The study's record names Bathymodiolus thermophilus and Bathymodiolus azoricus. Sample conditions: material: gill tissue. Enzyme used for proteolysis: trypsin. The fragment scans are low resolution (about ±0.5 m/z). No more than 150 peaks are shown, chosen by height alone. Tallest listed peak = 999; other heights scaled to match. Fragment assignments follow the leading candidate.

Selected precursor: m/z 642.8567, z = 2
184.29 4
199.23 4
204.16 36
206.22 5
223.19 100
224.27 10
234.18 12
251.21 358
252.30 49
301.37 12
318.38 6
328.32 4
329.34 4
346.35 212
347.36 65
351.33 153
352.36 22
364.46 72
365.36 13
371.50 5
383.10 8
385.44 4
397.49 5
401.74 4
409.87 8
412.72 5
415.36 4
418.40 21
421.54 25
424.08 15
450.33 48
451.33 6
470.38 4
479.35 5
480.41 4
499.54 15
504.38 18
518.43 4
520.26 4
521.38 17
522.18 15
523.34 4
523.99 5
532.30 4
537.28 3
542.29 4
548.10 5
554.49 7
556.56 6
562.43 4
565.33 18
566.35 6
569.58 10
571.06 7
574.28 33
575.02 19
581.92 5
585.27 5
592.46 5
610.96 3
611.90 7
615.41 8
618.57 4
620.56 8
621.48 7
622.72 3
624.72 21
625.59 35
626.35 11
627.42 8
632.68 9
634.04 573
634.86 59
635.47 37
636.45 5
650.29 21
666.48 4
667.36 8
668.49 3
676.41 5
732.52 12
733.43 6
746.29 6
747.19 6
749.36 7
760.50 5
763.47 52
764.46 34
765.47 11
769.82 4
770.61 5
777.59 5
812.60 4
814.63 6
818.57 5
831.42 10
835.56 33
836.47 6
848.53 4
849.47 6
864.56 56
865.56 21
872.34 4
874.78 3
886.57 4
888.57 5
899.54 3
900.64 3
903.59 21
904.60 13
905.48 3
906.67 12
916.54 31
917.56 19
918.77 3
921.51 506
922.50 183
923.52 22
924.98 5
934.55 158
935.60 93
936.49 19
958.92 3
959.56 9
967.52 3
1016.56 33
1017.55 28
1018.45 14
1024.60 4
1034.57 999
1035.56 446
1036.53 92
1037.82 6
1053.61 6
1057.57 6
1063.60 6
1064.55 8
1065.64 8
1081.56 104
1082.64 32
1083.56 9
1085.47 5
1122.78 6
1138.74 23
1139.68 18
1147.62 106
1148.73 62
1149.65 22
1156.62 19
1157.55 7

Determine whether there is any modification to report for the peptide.
No, none to report.

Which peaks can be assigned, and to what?
1034.57 y10; 634.04 parent-H2O^2; 921.51 y9; 1035.56 y10+i; 251.21 b2; 346.35 b3-H2O; 922.50 y9+i; 934.55 b9; 351.33 y3; 1147.62 y11; 1081.56 b10; 223.19 a2; 935.60 b9+i; 1148.73 y11+i; 864.56 y8; 763.47 y7; 450.33 y4; 635.47 y6; 204.16 y2; 764.46 b7; 574.28 y11^2; 1016.56 y10-H2O; 835.56 b8; 1082.64 b10+i; 916.54 b9-H2O; 1138.74 b11; 352.36 y3+i; 903.59 y9-H2O; 865.56 y8+i; 650.29 b6; 1139.68 b11+i; 904.60 y9-H2O+i; 765.47 b7+i; 836.47 b8+i; 451.33 y4+i; 636.45 y6+i

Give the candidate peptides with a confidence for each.
HLLGTQNAVFGK [secure]

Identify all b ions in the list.
b2, b6, b7, b8, b9, b10 and b11.

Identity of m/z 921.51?
The peak at m/z 921.51 belongs to y9, i.e. the last 9 residues (GTQNAVFGK), charge 1+.

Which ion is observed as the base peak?
The m/z 1034.57 peak is y10, meaning the last 10 residues (LGTQNAVFGK), charge 1+.

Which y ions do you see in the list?
y2, y3, y4, y6, y7, y8, y9, y10 and y11.